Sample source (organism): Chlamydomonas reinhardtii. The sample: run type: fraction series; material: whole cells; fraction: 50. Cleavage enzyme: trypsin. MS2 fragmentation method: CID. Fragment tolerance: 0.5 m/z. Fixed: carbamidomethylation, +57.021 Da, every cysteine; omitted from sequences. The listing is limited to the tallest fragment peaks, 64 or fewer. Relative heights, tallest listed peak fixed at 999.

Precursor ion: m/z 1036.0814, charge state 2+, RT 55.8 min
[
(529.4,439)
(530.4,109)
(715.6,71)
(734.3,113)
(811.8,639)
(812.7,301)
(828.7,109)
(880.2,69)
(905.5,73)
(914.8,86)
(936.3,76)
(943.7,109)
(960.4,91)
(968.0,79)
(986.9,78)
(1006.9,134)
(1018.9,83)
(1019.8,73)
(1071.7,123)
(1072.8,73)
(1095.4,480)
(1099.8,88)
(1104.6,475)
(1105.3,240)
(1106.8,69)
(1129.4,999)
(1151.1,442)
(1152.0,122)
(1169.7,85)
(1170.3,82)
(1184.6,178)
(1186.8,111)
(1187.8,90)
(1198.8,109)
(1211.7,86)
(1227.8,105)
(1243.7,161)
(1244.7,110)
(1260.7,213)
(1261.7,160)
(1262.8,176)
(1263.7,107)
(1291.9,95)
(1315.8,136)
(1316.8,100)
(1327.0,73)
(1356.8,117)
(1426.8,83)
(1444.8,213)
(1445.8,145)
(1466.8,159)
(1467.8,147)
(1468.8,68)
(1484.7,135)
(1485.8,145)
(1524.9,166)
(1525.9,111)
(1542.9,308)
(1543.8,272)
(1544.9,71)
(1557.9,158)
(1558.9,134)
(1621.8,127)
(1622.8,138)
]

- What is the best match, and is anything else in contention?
  SLLSILEEDKDLSVPALTK (99%)

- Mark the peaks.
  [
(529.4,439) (y5)
(530.4,109) (y5 iso1)
(715.6,71) (y7)
(734.3,113) (?)
(811.8,639) (?)
(812.7,301) (?)
(828.7,109) (y8)
(880.2,69) (?)
(905.5,73) (?)
(914.8,86) (?)
(936.3,76) (y17^2)
(943.7,109) (y9)
(960.4,91) (?)
(968.0,79) (?)
(986.9,78) (?)
(1006.9,134) (?)
(1018.9,83) (?)
(1019.8,73) (?)
(1071.7,123) (y10)
(1072.8,73) (y10 iso1)
(1095.4,480) (?)
(1099.8,88) (?)
(1104.6,475) (?)
(1105.3,240) (?)
(1106.8,69) (?)
(1129.4,999) (?)
(1151.1,442) (?)
(1152.0,122) (?)
(1169.7,85) (y11-NH3)
(1170.3,82) (?)
(1184.6,178) (?)
(1186.8,111) (y11)
(1187.8,90) (y11 iso1)
(1198.8,109) (?)
(1211.7,86) (?)
(1227.8,105) (?)
(1243.7,161) (b11)
(1244.7,110) (b11 iso1)
(1260.7,213) (?)
(1261.7,160) (?)
(1262.8,176) (?)
(1263.7,107) (?)
(1291.9,95) (?)
(1315.8,136) (y12)
(1316.8,100) (y12 iso1)
(1327.0,73) (?)
(1356.8,117) (b12)
(1426.8,83) (y13-H2O or b13-NH3)
(1444.8,213) (y13)
(1445.8,145) (y13 iso1)
(1466.8,159) (?)
(1467.8,147) (?)
(1468.8,68) (?)
(1484.7,135) (?)
(1485.8,145) (?)
(1524.9,166) (b14-H2O)
(1525.9,111) (?)
(1542.9,308) (b14)
(1543.8,272) (b14 iso1)
(1544.9,71) (?)
(1557.9,158) (y14)
(1558.9,134) (y14 iso1)
(1621.8,127) (?)
(1622.8,138) (b15-NH3)
]

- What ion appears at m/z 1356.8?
  The ion b12 accounts for m/z 1356.8: the first 12 residues (SLLSILEEDKDL), charge 1+.

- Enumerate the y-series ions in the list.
  y5, y7, y8, y9, y10, y11, y12, y13, y14 and y17.

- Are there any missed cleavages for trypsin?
  The missed-cleavage count is 1, with no cut after K10.

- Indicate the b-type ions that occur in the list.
  b11, b12 and b14.